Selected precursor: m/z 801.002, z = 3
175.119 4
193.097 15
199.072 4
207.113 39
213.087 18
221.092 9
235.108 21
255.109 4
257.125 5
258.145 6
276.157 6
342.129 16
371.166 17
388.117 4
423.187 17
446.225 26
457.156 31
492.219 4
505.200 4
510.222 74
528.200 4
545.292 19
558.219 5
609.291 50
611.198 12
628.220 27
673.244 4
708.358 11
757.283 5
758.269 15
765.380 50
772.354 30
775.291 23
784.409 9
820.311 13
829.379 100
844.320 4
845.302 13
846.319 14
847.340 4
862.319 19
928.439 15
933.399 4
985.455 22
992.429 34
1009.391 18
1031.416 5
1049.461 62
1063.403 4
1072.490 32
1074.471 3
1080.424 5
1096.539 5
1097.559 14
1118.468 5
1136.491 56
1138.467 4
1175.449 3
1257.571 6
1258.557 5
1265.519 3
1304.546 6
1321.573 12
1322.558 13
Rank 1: YAPDEDGNFAGQSGYGYVSM[+15.9949]EK, probability 0.99
Modified residues: oxidation on M20 | Molecular formula: C104H145N25O39S | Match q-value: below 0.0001 | From protein: Gfo/Idh/MocA-like oxidoreductase N-terminal domain-containing protein (SMACR_06595, A0A8S8ZXE7) | Species: Sordaria macrospora | Neutral mass: 2399.984 Da | Order not fixed by the main ion series: Y1-A2, P3-N8, G11-Q12, E21-K22
Peak annotations: 193.097 [GY-CO internal], 207.113 [a2], 213.087 [PD internal], 221.092 [GY internal], 235.108 [b2], 257.125 [AGQ internal], 258.145 [y2-H2O], 276.157 [y2], 342.129 [PDE internal], 423.187 [y3], 446.225 [y4-CH4SO], 457.156 [PDED internal], 492.219 [y4-H2O], 510.222 [y4], 545.292 [y5-CH4SO], 558.219 [b5-H2O], 609.291 [y5], 628.220 [PDEDGN internal], 673.244 [b6-H2O], 708.358 [y6-CH4SO], 765.380 [y7-CH4SO], 772.354 [y6], 829.379 [y7], 844.320 [b8-H2O], 845.302 [b8-NH3], 862.319 [b8], 928.439 [y8-CH4SO], 992.429 [y8], 1009.391 [b9], 1049.461 [y9], 1063.403 [b10-NH3], 1072.490 [y10-CH4SO], 1080.424 [b10], 1118.468 [y10-H2O], 1136.491 [y10], 1257.571 [y12-CH4SO], 1265.519 [b12], 1304.546 [y12-NH3], 1321.573 [y12]

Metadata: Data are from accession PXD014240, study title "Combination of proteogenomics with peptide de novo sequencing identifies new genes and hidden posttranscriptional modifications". Source organism: Sordaria macrospora. Sample details: strain: R19027 (wild type); genotype: wild type; genome: PRJNA391581; material: mycelium; time: 7 days; medium: BMM liquid medium; method: trypsin digestion, pH 8. The digest was prepared with trypsin.